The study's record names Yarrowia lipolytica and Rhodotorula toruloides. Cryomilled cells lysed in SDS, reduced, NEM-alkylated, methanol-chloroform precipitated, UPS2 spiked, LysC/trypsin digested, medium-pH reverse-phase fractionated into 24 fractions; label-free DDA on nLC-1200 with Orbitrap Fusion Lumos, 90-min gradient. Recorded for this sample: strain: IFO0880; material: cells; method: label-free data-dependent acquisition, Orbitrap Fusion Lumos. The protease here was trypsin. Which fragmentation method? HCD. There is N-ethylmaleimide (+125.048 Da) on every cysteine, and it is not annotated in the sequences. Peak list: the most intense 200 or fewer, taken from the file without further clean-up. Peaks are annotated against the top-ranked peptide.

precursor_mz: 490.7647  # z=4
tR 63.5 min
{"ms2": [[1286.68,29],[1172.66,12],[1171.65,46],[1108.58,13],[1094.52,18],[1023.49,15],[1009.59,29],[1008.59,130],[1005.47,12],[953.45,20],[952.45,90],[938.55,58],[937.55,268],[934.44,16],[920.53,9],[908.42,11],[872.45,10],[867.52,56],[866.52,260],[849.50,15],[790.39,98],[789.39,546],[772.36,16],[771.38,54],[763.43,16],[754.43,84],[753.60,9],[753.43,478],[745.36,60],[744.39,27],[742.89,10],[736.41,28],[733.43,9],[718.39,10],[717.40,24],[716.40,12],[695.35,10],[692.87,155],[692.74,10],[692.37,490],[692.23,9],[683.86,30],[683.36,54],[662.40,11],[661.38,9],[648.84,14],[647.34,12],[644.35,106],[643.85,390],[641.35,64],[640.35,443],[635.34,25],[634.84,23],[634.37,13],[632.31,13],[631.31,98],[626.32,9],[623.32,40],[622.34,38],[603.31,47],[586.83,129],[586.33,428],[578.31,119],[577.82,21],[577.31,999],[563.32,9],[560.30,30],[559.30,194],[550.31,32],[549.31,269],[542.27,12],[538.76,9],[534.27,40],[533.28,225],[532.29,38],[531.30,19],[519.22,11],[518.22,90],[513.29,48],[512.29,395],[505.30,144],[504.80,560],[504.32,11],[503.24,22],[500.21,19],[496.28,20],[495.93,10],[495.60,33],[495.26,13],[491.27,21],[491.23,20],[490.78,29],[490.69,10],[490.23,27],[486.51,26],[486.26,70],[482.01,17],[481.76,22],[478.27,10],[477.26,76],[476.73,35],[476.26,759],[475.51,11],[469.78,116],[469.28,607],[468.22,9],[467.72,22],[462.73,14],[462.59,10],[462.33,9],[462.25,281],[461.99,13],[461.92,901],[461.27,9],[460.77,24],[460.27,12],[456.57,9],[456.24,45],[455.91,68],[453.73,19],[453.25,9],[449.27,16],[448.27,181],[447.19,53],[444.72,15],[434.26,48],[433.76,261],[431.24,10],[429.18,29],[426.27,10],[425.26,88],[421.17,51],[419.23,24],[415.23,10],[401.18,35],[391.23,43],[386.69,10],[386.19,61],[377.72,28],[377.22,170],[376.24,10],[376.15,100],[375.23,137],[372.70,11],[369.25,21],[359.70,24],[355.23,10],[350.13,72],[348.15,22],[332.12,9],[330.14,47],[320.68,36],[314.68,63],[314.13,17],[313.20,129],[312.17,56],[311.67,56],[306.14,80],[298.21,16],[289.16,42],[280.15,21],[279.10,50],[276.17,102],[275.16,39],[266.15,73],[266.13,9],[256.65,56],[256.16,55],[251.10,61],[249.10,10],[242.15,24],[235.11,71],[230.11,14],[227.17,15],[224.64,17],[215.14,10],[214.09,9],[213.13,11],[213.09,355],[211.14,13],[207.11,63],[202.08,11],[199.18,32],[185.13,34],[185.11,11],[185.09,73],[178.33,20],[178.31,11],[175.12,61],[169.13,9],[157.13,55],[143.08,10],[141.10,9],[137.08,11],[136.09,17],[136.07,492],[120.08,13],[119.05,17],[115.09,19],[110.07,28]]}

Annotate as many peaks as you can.
175.12 y(1), 276.17 y(2), 375.23 y(3), 512.29 y(4), 256.65 y(4)(2+), 640.35 y(5), 320.68 y(5)(2+), 753.43 y(6), 377.22 y(6)(2+), 866.52 y(7), 433.76 y(7)(2+), 937.55 y(8), 469.28 y(8)(2+), 1008.59 y(9), 504.80 y(9)(2+), 1171.65 y(10), 586.33 y(10)(2+), 391.23 y(10)(3+), 1286.68 y(11), 643.85 y(11)(2+), 692.37 y(12)(2+), 461.92 y(12)(3+), 742.89 y(13)(2+), 495.60 y(13)(3+), 313.20 b(3), 476.26 b(4), 577.31 b(5), 289.16 b(5)(2+), 789.39 b(7), 952.45 b(8), 476.73 b(8)(2+), 1023.49 b(9), 1094.52 b(10), 495.26 y(4)-NH3, 622.34 y(5)-H2O, 623.32 y(5)-NH3, 311.67 y(5)-H2O(2+), 312.17 y(5)-NH3(2+), 736.41 y(6)-NH3, 920.53 y(8)-NH3, 460.27 y(8)-H2O(2+), 460.77 y(8)-NH3(2+), 496.28 y(9)-NH3(2+), 577.82 y(10)-NH3(2+), 634.84 y(11)-H2O(2+), 683.36 y(12)-H2O(2+), 120.08 b(2)-NH3(2+), 559.30 b(5)-H2O, 280.15 b(5)-H2O(2+), 771.38 b(7)-H2O, 772.36 b(7)-NH3, 386.19 b(7)-H2O(2+), 934.44 b(8)-H2O, 467.72 b(8)-H2O(2+), 1005.47 b(9)-H2O, 503.24 b(9)-H2O(2+), 538.76 b(10)-H2O(2+), 448.27 a(4), 549.31 a(5), 486.26 prec-H2O(4+), 486.51 prec-NH3(4+), 115.09 AA-CO internal, 143.08 AA internal, 157.13 AL-CO internal, 185.09 PD-CO internal, 185.13 AL internal, 199.18 LL-CO internal, 207.11 YA-CO internal, 213.09 PD internal, 227.17 LL internal, 235.11 YA internal, 242.15 LQ internal, 251.10 DY-CO internal, 256.16 AAL internal, 266.13 QH internal, 279.10 DY internal, 298.21 ALL internal, 306.14 YAA internal, 314.13 TPD internal, 350.13 DYA internal, 355.23 LLQ internal, 369.25 AALL internal, 376.15 PDY internal, 419.23 YAAL internal, 421.17 DYAA internal, 426.27 ALLQ internal, 447.19 PDYA internal, 478.27 LQHV internal, 518.22 PDYAA internal, 631.31 PDYAAL internal, 110.07 Imm-H, 136.07 Imm-Y, 137.08 Imm-Y M+1, 214.09 PD internal M+1, 376.24 y(3) M+1, 377.72 y(6)(2+) M+1, 386.69 b(7)-H2O(2+) M+1, 434.26 y(7)(2+) M+1, 449.27 a(4) M+1, 461.27 y(8)-NH3(2+) M+1, 462.25 y(12)(3+) M+1, 462.59 y(12)(3+) M+2, 468.22 b(8)-H2O(2+) M+1, 469.78 y(8)(2+) M+1, 477.26 b(4) M+1, 495.93 y(13)(3+) M+1, 505.30 y(9)(2+) M+1, 513.29 y(4) M+1, 519.22 PDYAA internal M+1, 550.31 a(5) M+1, 560.30 b(5)-H2O M+1, 578.31 b(5) M+1, 586.83 y(10)(2+) M+1, 632.31 PDYAAL internal M+1, 635.34 y(11)-H2O(2+) M+1, 641.35 y(5) M+1, 644.35 y(11)(2+) M+1, 683.86 y(12)-H2O(2+) M+1, 692.87 y(12)(2+) M+1, 754.43 y(6) M+1, 790.39 b(7) M+1, 867.52 y(7) M+1, 938.55 y(8) M+1, 953.45 b(8) M+1, 1009.59 y(9) M+1, 1172.66 y(10) M+1

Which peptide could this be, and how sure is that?
1. RVGYTPDYAALLQHVTR [99%]

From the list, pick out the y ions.
y1, y2, y3, y4, y5, y6, y7, y8, y9, y10, y11, y12 and y13.

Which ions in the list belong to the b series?
b3, b4, b5, b7, b8, b9 and b10.

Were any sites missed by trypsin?
Missed cleavage count: 1; located after R1.